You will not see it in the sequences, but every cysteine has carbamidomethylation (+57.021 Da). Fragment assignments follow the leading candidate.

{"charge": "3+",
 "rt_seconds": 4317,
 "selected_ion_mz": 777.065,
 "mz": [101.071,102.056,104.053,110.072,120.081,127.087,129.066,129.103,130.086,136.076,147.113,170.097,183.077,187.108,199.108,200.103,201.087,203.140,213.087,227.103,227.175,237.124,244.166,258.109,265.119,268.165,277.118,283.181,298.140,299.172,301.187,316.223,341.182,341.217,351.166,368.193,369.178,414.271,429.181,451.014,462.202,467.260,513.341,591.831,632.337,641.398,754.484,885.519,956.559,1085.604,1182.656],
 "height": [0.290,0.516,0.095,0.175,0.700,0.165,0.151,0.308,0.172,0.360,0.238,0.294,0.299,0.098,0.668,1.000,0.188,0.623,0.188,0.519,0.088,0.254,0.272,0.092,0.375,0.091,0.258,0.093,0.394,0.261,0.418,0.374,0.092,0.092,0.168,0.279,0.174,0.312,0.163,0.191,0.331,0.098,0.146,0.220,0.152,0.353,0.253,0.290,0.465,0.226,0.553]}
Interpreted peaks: 147.113 -> y1 +K, 244.166 -> y2 +P, 301.187 -> y3 +G, 414.271 -> y4 +L, 513.341 -> y5 +V, 641.398 -> y6 +Q, 754.484 -> y7 +L, 885.519 -> y8 +M, 956.559 -> y9 +A, 1085.604 -> y10 +E, 1182.656 -> y11 +P, 591.831 -> y11(2+), 200.103 -> b2 +AQ, 299.172 -> b3 +V, 632.337 -> b6 +SVF, 129.103 -> y1-H2O, 130.086 -> y1-NH3, 183.077 -> b2-NH3, 368.193 -> b4-H2O, 369.178 -> b4-NH3, 467.260 -> b5-H2O, 129.066 -> int(GA), 187.108 -> int(VS), 199.108 -> int(EP-CO), 201.087 -> int(AE), 227.103 -> int(EP), 258.109 -> int(EGA), 268.165 -> int(LGP), 277.118 -> int(FE), 298.140 -> int(AEP), 341.217 -> int(LQV), 429.181 -> int(PEAM), 101.071 -> imm Q, 102.056 -> imm E, 104.053 -> imm M, 120.081 -> imm F
Best candidate: AQVSVFEEGAEPEAMLQVLGPK, 99%
Modified residues: none
Chemical formula: C103H165N25O34S
Explained intensity: 74%
Source protein: Gelsolin (GSN, Q28372)
Position in protein: 205-226
Species: Equus caballus
Observed mass: 2328.173 Da

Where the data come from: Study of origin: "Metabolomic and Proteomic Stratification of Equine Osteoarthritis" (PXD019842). The material is from Equus caballus. Conditions of this sample: material: synovial fluid; extract: ProteoMiner depleted. Proteins were subjected to digestion with trypsin. Data acquired on Q Exactive.